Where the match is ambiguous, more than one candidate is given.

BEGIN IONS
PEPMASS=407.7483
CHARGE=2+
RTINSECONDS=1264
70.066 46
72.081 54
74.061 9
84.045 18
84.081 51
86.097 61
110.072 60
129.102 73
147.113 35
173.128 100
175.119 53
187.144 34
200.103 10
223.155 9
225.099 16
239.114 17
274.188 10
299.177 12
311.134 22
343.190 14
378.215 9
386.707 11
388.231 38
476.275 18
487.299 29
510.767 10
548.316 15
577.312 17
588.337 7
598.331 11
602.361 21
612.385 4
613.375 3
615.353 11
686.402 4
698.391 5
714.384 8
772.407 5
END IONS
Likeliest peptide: KAINNVR [99%]
Modified residues: none; Error: -0.0 ppm; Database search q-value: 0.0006
What each peak is: y(1) +R at 175.119, y(2) +V at 274.188, y(3) +N at 388.231, y(5) +IN at 615.353, y(5)-NH3 at 598.331, immonium V at 72.081, immonium K-NH3 at 84.081, immonium L/I at 86.097

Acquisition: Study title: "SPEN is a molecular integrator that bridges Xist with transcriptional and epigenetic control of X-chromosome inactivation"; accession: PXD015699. Organism of origin: Mus musculus. Experimental condition: material: nuclear extract; extract: GFP-trap immunoprecipitate. Digestion protease: trypsin. The mass spectrometer used was Q Exactive HF-X, with HCD as the fragmentation method.